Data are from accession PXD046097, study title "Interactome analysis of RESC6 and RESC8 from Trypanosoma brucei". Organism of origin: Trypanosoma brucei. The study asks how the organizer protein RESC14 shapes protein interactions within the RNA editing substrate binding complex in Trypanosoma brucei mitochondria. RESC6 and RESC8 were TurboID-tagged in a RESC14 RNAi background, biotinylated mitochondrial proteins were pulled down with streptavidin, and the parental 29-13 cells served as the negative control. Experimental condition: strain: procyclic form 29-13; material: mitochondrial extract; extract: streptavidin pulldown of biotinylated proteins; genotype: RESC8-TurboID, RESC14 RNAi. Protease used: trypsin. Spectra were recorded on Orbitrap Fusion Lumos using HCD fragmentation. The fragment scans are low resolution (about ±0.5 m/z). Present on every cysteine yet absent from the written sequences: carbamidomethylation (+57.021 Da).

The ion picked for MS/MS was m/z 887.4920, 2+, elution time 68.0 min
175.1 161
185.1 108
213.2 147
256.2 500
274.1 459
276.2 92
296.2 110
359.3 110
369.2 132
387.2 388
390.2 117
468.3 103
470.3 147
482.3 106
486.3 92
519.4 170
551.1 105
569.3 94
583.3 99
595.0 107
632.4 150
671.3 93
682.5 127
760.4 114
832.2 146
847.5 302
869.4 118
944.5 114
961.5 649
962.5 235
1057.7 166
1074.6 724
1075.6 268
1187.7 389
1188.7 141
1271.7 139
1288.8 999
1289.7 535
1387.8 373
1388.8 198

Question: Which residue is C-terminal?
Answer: R (arginine).

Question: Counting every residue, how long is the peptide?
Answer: Residue count: 16.

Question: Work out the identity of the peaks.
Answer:
y11	1288.8
y9	1074.6
y8	961.5
y11 isotope	1289.7
b3-H2O	256.2
b3	274.1
y10	1187.7
b4	387.2
y12	1387.8
y7	847.5
y9 isotope	1075.6
y8 isotope	962.5
y12 isotope	1388.8
y4	519.4
y9-NH3	1057.7
b2 or y1	175.1
y5	632.4
y10 isotope	1188.7
y11-NH3	1271.7
b4-H2O	369.2
b7-H2O	682.5
y3	390.2
y6	760.4
y8-NH3	944.5
a4	359.3
b5-H2O	468.3
b6-H2O	569.3
b5	486.3
y2	276.2

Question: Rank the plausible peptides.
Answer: {"SSVLVTLLNSQLENTR": "secure, 99%"}

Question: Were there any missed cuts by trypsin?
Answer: Missed cleavages: none.

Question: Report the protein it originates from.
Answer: Uncharacterized protein (Tb11.01.2310, Q383M5), residues 250 to 265.

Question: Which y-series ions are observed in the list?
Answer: y2, y3, y4, y5, y6, y7, y8, y9, y10, y11 and y12.